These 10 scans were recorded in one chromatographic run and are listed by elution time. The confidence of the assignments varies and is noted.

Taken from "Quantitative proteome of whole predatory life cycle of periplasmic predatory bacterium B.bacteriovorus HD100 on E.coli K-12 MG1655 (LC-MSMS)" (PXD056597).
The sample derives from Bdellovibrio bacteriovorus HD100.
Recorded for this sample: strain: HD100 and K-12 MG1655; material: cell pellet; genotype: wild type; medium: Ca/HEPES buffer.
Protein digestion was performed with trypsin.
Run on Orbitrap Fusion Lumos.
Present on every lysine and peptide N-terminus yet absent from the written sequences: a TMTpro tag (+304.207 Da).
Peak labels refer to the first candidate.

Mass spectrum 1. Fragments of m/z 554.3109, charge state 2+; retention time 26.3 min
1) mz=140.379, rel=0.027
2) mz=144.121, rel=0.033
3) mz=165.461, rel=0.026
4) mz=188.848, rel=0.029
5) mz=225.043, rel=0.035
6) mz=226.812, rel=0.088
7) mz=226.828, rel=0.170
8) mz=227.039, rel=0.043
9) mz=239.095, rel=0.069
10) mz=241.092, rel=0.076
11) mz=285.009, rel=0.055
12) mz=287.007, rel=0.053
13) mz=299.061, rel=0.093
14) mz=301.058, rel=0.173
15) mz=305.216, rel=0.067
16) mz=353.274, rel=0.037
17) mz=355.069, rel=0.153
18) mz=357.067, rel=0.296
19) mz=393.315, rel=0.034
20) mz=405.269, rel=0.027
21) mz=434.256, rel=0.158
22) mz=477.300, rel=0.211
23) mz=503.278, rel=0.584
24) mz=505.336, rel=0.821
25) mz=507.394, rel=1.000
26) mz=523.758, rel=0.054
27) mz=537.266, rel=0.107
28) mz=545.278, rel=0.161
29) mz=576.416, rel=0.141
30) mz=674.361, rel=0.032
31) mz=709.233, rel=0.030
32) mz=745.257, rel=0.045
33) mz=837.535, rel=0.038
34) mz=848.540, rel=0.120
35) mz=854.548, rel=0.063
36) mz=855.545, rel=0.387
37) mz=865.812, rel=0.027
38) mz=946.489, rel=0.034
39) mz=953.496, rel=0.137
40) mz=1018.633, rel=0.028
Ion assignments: no assignments
Leading candidate: unassigned

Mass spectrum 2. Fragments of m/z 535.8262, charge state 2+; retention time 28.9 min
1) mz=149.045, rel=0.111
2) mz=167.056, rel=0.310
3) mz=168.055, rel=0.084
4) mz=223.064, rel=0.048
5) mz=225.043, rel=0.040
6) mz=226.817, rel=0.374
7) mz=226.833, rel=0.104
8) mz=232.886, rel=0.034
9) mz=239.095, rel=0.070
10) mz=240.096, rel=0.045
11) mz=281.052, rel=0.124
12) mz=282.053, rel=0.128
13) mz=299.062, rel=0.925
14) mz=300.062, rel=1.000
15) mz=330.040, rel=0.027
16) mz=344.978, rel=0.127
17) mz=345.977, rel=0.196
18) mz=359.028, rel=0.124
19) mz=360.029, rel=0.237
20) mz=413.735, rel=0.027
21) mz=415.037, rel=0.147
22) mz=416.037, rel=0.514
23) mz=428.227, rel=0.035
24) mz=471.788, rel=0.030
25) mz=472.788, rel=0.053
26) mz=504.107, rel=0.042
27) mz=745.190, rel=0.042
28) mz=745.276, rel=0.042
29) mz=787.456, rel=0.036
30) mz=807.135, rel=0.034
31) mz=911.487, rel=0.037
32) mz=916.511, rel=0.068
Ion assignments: no assignments
Leading candidate: unidentified

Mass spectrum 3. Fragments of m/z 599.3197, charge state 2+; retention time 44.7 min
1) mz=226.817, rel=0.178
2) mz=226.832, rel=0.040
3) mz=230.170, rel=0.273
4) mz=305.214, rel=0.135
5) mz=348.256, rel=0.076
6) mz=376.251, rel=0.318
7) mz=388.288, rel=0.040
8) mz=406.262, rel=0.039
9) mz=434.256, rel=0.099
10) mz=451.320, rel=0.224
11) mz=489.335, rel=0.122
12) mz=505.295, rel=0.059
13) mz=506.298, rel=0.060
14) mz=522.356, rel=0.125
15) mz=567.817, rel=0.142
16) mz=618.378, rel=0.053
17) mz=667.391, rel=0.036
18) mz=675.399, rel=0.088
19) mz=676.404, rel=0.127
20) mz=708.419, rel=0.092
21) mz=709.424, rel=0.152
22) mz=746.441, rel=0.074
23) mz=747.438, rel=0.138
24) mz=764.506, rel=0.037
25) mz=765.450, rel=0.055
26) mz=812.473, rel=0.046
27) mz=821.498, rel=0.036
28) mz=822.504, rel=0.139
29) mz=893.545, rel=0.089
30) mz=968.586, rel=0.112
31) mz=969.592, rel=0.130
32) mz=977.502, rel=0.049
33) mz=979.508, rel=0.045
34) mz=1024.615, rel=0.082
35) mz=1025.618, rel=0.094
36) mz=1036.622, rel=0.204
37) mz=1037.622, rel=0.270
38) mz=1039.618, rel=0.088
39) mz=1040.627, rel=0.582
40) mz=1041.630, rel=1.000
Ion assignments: no assignments
Leading candidate: no peptide assigned

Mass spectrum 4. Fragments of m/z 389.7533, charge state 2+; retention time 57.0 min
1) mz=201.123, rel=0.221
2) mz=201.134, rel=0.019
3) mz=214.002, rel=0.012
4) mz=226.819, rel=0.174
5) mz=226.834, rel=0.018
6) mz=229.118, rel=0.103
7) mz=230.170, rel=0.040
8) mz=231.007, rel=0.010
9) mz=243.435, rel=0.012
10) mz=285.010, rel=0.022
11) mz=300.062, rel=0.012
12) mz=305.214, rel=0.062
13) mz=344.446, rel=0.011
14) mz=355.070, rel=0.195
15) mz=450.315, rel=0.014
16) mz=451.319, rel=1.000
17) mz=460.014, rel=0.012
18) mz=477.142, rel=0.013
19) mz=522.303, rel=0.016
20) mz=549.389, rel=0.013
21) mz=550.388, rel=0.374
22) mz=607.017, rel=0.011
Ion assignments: no assignments
Leading candidate: no peptide assigned

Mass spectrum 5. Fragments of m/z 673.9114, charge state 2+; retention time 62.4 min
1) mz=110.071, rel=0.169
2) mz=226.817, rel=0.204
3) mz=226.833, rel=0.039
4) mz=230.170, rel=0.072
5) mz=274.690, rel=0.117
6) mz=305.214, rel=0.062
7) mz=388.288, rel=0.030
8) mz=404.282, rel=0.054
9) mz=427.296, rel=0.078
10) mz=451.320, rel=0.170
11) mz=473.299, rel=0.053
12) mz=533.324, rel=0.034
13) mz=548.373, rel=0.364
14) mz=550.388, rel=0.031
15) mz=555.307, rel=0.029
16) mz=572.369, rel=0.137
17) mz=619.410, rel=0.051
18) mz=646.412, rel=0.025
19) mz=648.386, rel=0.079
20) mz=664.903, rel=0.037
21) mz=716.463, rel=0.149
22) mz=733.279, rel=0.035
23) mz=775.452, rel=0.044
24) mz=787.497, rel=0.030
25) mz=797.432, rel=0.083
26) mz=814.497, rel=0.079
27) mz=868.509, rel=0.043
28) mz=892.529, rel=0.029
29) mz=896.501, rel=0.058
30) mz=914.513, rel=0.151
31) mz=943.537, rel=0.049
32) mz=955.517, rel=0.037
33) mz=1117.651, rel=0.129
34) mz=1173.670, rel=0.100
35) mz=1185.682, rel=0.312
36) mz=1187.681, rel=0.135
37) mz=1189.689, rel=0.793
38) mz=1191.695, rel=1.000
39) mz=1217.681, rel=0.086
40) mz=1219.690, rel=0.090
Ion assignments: no assignments
Leading candidate: not identified

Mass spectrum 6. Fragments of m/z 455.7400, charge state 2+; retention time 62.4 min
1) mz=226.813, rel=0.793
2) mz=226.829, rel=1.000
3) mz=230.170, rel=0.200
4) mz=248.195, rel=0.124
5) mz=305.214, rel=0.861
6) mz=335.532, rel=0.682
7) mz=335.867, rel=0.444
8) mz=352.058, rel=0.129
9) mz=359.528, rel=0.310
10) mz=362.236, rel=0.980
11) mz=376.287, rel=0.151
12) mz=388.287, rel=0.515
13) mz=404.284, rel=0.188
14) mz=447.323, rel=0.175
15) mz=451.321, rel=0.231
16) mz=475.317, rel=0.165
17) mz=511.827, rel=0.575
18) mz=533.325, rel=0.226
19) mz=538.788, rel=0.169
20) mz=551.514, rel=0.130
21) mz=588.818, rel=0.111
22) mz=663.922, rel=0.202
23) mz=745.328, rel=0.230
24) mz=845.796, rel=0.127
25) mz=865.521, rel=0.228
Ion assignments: no assignments
Leading candidate: no reliable match

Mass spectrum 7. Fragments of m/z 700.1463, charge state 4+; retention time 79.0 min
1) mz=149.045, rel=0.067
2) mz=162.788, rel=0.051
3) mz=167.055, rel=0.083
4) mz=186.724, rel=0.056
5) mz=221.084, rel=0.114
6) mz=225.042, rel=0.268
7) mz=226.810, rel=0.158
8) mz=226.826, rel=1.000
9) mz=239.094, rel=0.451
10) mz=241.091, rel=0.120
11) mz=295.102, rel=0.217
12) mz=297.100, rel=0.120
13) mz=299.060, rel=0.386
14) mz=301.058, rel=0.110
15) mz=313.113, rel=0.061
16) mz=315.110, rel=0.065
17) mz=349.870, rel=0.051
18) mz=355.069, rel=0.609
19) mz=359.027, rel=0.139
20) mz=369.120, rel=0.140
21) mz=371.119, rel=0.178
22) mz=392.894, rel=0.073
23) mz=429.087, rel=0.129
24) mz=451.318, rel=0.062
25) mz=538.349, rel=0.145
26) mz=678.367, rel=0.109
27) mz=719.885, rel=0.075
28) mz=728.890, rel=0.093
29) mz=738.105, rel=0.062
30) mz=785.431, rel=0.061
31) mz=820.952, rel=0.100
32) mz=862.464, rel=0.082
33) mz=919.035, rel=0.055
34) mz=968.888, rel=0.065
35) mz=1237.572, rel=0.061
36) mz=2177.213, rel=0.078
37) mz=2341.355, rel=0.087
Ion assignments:
451.318,y1+
538.349,y2+
678.367,b7++
728.890,b8++
785.431,b9++
820.952,b10++
719.885,b8-H2O++
862.464,b11-H2O++
Leading candidate: GEKTSDETIATIYELSK (90%)

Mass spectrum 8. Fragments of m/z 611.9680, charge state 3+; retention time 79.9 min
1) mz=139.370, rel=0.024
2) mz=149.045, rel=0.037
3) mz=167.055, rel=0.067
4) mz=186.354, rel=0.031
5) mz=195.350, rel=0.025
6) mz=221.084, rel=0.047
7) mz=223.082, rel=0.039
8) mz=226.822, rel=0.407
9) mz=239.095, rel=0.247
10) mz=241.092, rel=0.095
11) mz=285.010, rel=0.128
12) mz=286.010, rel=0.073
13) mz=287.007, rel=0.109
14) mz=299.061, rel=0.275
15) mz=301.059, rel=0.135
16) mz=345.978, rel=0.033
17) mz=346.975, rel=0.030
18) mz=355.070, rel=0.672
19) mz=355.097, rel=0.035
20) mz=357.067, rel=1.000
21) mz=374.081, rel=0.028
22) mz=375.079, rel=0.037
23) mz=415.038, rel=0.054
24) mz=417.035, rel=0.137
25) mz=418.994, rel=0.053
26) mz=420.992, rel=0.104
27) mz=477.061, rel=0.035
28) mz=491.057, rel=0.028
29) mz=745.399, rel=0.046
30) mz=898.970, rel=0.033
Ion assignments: no assignments
Leading candidate: no reliable match

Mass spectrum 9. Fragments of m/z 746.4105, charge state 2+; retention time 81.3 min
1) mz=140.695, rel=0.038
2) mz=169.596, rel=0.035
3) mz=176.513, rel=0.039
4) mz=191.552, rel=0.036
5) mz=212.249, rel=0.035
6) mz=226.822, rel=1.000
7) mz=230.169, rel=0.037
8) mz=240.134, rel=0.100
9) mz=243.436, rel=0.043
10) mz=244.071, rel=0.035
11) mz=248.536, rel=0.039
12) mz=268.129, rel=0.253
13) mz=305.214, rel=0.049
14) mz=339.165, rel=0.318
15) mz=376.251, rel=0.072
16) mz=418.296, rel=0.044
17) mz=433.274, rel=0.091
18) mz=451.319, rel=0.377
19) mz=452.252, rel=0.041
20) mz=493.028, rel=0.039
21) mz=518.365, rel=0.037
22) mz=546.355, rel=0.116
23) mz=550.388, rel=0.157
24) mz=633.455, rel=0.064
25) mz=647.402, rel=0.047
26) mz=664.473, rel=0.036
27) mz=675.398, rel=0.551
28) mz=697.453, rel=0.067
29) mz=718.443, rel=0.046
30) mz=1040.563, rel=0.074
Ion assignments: no assignments
Leading candidate: unidentified

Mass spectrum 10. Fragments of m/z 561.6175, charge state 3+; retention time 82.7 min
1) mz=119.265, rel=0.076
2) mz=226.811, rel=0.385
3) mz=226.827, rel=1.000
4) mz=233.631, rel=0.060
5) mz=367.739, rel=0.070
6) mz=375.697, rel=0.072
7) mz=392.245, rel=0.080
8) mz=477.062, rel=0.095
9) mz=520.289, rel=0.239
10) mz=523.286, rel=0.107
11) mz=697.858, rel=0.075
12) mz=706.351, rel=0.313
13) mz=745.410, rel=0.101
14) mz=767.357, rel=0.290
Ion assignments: no assignments
Leading candidate: not identified